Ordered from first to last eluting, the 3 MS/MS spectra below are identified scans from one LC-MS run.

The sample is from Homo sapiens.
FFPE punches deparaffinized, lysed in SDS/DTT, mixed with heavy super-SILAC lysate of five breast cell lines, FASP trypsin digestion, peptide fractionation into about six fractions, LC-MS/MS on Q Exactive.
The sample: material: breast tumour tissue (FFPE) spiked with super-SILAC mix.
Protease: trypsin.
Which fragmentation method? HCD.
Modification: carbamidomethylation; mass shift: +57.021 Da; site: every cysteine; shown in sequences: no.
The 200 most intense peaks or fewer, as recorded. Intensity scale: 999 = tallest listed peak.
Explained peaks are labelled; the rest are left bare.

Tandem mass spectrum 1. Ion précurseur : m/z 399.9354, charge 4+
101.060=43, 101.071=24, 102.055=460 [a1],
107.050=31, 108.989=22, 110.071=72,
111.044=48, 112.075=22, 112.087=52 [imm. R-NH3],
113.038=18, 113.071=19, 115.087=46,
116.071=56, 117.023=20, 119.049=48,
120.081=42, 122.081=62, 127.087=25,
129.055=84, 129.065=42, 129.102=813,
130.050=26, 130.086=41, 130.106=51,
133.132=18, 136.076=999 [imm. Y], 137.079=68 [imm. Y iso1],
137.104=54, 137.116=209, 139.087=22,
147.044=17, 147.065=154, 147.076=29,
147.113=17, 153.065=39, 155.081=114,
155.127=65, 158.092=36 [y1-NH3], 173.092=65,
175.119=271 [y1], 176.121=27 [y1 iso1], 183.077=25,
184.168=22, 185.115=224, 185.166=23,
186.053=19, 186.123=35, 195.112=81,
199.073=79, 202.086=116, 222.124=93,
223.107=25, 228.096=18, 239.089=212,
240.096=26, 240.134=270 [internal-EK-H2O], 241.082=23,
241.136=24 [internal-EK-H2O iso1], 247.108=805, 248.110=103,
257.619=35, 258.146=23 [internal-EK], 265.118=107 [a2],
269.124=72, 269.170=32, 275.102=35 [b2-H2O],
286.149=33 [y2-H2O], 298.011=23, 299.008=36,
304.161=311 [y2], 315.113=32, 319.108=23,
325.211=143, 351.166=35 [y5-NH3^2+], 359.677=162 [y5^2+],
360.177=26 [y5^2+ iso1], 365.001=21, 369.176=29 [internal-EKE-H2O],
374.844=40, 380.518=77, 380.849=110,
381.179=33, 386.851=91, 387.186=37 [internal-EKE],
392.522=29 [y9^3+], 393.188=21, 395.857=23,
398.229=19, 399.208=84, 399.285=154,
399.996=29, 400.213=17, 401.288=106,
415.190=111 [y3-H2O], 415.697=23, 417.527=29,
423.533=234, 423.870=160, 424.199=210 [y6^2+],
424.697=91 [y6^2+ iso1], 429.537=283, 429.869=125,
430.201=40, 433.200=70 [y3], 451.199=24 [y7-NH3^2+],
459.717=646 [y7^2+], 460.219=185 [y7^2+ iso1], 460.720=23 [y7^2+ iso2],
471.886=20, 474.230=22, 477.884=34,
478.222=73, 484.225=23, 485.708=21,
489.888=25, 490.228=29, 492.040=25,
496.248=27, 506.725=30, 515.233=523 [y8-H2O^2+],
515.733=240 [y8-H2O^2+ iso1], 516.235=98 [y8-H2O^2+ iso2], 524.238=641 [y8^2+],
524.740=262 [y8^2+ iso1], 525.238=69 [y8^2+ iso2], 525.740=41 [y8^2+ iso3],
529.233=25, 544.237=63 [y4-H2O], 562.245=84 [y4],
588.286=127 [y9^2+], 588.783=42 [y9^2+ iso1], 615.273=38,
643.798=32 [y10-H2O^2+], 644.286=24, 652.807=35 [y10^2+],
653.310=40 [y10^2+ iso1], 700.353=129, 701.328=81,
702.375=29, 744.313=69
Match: EYEKEAEREEER (99%)
Precursor error: +3.8 ppm | Source protein: RNA-binding protein 25 (RBM25, P49756) | Protein's organism: Homo sapiens | Precursor neutral mass: 1595.712 Da

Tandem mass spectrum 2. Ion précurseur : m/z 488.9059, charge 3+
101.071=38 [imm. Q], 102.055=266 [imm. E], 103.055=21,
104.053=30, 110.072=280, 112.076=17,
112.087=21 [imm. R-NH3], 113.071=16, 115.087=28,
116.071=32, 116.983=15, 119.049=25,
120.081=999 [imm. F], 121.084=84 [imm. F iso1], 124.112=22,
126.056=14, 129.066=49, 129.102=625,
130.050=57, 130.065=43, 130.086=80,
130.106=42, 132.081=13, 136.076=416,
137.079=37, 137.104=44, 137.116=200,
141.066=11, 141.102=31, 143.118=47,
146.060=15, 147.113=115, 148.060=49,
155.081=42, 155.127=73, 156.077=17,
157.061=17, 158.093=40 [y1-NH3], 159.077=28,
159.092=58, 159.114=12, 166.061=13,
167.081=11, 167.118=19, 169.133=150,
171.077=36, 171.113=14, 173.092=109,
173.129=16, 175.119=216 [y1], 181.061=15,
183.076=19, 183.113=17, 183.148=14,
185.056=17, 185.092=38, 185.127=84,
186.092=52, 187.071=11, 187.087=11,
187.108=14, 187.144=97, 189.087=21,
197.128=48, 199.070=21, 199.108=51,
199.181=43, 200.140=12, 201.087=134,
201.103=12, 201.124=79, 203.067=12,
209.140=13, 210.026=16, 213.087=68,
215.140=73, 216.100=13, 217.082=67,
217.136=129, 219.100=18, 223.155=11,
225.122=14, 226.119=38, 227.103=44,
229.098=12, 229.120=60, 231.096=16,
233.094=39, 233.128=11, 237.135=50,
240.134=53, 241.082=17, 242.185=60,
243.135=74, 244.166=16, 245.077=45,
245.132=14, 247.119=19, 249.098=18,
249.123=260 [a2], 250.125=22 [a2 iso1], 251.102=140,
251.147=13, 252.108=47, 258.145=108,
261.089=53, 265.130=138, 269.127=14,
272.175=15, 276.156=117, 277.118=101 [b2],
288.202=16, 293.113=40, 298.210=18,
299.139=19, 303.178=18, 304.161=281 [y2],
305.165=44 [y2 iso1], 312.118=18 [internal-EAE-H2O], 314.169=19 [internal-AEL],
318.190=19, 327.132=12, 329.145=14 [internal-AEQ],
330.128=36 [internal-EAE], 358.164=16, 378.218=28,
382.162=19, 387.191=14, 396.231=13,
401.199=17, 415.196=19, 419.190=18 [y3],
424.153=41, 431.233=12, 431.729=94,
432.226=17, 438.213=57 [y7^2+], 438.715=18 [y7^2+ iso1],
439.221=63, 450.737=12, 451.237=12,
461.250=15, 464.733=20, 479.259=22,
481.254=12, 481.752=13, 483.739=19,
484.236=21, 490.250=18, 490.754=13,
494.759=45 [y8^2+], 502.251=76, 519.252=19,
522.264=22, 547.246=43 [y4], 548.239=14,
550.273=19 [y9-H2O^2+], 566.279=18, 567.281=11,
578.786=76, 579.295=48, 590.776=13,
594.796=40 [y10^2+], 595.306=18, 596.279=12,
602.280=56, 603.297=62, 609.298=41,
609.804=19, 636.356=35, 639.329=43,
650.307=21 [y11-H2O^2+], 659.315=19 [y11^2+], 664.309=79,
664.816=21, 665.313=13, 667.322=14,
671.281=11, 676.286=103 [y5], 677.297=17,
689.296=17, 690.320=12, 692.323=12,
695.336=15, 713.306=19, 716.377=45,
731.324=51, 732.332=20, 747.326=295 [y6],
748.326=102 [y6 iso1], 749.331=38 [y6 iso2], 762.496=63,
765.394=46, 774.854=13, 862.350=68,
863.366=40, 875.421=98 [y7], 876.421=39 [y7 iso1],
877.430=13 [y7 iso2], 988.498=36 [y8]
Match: FEAELKAEQDER (99%)
Precursor error: +4.5 ppm | Source protein: EF-hand domain-containing protein D1 (EFHD1, Q9BUP0) | Protein's organism: Homo sapiens | Precursor neutral mass: 1463.696 Da

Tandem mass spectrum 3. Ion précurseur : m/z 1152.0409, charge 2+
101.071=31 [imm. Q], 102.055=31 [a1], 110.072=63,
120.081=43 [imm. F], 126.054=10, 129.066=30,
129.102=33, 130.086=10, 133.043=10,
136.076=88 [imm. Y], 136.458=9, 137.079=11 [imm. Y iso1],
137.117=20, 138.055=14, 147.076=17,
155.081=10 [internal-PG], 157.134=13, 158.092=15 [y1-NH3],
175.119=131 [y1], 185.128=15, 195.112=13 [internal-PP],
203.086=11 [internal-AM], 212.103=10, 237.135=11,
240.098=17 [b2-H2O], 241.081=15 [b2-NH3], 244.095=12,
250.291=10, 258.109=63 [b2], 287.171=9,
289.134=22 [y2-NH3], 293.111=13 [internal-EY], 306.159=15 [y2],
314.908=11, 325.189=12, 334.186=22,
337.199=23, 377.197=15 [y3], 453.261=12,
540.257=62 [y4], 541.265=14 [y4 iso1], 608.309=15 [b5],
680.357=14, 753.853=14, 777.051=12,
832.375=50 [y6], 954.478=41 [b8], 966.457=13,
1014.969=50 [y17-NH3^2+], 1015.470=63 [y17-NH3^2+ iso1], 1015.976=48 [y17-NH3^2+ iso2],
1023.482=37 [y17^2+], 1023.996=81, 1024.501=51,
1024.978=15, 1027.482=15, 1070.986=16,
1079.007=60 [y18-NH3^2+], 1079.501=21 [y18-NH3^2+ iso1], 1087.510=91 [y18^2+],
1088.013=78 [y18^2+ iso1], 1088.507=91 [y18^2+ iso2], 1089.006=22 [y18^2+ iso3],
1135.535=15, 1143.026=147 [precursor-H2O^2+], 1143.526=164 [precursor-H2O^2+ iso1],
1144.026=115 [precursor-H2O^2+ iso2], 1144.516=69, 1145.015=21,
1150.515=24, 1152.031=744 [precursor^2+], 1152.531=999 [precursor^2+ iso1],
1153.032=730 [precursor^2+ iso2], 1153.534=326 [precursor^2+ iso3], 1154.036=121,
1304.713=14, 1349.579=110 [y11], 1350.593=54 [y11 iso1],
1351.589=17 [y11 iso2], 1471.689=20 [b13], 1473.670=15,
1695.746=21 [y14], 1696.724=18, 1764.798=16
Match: EQPPRFAQPGSFEYEYAMR (99%)
Precursor error: +8.5 ppm | Source protein: Non-POU domain-containing octamer-binding protein (NONO, Q15233) | Protein's organism: Homo sapiens | Precursor neutral mass: 2302.067 Da